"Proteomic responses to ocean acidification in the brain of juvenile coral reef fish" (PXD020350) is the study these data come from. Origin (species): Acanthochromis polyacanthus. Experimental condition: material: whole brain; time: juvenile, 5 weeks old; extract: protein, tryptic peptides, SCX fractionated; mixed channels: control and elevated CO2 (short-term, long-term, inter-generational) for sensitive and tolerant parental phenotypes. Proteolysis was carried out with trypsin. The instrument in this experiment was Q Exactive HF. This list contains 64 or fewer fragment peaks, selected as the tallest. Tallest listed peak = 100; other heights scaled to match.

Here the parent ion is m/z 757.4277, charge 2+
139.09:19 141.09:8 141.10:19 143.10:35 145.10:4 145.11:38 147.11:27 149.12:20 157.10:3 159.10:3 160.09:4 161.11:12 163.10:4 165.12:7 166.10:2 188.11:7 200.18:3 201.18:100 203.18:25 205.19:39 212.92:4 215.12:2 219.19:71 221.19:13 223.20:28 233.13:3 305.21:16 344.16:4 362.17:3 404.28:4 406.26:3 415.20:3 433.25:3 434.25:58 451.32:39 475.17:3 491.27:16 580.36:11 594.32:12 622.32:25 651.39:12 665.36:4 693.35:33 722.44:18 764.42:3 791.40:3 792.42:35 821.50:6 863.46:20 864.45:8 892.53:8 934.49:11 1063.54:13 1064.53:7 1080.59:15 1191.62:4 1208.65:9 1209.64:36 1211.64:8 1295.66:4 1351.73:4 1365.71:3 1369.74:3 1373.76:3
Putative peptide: [iTRAQ8plex]-EGMAVAAEK[iTRAQ8plex]
How sure: 0.99
Explained intensity: 37% | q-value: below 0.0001 | Measured neutral mass: 1512.841 Da | Order not fixed by the main ion series: none
Assignments:
139.09 19 ?
141.09 8 ?
141.10 19 ?
143.10 35 ?
145.10 4 ?
145.11 38 ?
147.11 27 ?
149.12 20 ?
157.10 3 ?
159.10 3 ?
160.09 4 ?
161.11 12 ?
163.10 4 ?
165.12 7 ?
166.10 2 ?
188.11 7 ?
200.18 3 ?
201.18 100 ?
203.18 25 ?
205.19 39 ?
212.92 4 ?
215.12 2 ?
219.19 71 ?
221.19 13 ?
223.20 28 ?
233.13 3 ?
305.21 16 intact tag
344.16 4 ?
362.17 3 ?
404.28 4 ?
406.26 3 a1
415.20 3 ?
433.25 3 ?
434.25 58 b1
451.32 39 y1
475.17 3 ?
491.27 16 b2
580.36 11 y2
594.32 12 a3
622.32 25 b3
651.39 12 y3
665.36 4 a4
693.35 33 b4
722.44 18 y4
764.42 3 ?
791.40 3 ?
792.42 35 b5
821.50 6 y5
863.46 20 b6
864.45 8 ?
892.53 8 y6
934.49 11 b7
1063.54 13 b8
1064.53 7 ?
1080.59 15 y8
1191.62 4 ?
1208.65 9 ?
1209.64 36 ?
1211.64 8 ?
1295.66 4 ?
1351.73 4 ?
1365.71 3 ?
1369.74 3 ?
1373.76 3 ?